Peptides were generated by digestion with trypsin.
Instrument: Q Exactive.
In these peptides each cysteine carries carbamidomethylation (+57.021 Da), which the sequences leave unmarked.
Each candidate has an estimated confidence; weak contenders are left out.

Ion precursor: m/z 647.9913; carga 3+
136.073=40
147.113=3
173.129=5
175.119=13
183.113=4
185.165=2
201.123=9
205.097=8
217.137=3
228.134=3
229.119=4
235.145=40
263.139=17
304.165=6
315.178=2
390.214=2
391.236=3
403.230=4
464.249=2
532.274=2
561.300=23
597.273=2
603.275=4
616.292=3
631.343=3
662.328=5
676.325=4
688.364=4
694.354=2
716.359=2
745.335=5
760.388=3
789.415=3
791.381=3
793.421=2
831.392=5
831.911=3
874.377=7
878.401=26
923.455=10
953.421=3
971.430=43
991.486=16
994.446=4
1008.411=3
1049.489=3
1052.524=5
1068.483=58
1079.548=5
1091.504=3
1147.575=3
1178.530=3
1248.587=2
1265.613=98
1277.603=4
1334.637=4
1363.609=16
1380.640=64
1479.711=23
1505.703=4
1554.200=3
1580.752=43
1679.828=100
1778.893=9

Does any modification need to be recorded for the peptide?
Yes, the peptide is modified: deamidation on N6.

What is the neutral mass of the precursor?
Result 1940.952 Da; calc: (m/z − 1.00728) × 3.

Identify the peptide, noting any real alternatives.
YVVTVN[+0.9840]GERYEVEVER [99%]

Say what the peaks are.
int(VT-CO) (173.129), y1 (175.119), int(VT-H2O) (183.113), int(VT) (201.123), int(EV) (229.119), a2 (235.145), b2 (263.139), y2 (304.165), y3 (403.230), y4 (532.274), y5 (631.343), b7-H2O (716.359), y6 (760.388), y14-NH3(2+) (831.911), y7 (923.455), y8 (1079.548), y10-NH3 (1248.587), y10 (1265.613), y11-NH3 (1363.609), y11 (1380.640), y12 (1479.711), y13 (1580.752), y14 (1679.828), y15 (1778.893)

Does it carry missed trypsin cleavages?
Yes, 1: after R9.